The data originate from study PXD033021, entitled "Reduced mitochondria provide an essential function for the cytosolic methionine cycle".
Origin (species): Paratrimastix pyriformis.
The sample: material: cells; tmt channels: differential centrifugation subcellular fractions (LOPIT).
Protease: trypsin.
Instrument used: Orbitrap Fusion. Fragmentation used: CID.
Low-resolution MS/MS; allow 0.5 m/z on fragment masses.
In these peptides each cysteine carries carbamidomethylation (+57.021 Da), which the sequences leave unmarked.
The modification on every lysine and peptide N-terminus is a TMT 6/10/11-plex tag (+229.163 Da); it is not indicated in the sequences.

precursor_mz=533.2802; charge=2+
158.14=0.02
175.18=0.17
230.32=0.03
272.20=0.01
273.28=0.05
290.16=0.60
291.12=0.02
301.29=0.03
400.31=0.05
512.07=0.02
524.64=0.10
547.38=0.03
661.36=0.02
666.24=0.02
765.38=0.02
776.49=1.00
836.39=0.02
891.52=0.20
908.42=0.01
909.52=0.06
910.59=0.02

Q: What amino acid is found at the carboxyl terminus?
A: R, arginine.

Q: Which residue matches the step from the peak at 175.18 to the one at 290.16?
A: Subtraction gives 114.98, which matches the residue mass of aspartate (D) (115.03).

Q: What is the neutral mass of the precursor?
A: Neutral mass: 1064.546 Da; formula: (m/z − 1.00728) × 2.

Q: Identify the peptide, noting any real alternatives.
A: AVFNDDR (99%)

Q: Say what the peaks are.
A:
158.14	y1-NH3
175.18	y1
272.20	y2-H2O
273.28	a1
290.16	y2
301.29	b1
400.31	b2
524.64	p-H2O²⁺
547.38	b3
661.36	b4
765.38	y6
776.49	b5
891.52	b6

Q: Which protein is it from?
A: 4Fe4S ferredoxin (PAPYR_13544, A0ABQ8UHQ7), residues 34 to 40.

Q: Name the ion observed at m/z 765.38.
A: That peak, m/z 765.38, is y6: the last 6 residues (VFNDDR), charge 1+.

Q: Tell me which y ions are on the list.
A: y1, y2 and y6.

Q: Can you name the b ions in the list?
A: b1, b2, b3, b4, b5 and b6.